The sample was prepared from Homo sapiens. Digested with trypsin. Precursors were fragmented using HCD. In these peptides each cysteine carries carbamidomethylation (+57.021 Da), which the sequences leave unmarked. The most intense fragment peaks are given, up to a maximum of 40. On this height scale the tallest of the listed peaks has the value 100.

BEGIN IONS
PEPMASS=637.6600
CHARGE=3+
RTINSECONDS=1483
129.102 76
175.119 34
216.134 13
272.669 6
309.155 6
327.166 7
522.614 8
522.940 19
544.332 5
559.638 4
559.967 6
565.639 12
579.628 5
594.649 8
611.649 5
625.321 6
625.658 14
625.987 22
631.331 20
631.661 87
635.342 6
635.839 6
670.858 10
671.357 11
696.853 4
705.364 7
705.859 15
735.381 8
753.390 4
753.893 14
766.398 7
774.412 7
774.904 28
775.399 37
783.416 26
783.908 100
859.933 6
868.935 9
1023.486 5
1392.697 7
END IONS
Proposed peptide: ESKPQ[Deamidated]AGTARPQDVNRR
Probability: 0.75
Other possibilities: ESKPQAGTARPQ[Deamidated]DVNRR - 0.15
The peaks do not settle the modification site.
From protein: Insulin-like growth factor-binding protein 6 (IGFBP6, P24592); Position in protein: 119-135; Species: Homo sapiens
Peaks accounted for for the first candidate: 783.908 (y14(2+)); 631.661 (p-H2O(3+)); 775.399 (y14-NH3(2+)); 175.119 (y1); 774.904 (y14-H2O(2+)); 522.940 (y14(3+)); 216.134 (int(SK)); 565.639 (y15(3+)); 671.357 (y12(2+)+i); 670.858 (y12(2+)); 868.935 (b16(2+)); 735.381 (y13(2+)); 594.649 (y16(3+)); 327.166 (b3-H2O); 272.669 (y4(2+)); 859.933 (b16-H2O(2+)); 635.839 (y11(2+)+i); 635.342 (y11(2+)); 544.332 (y4)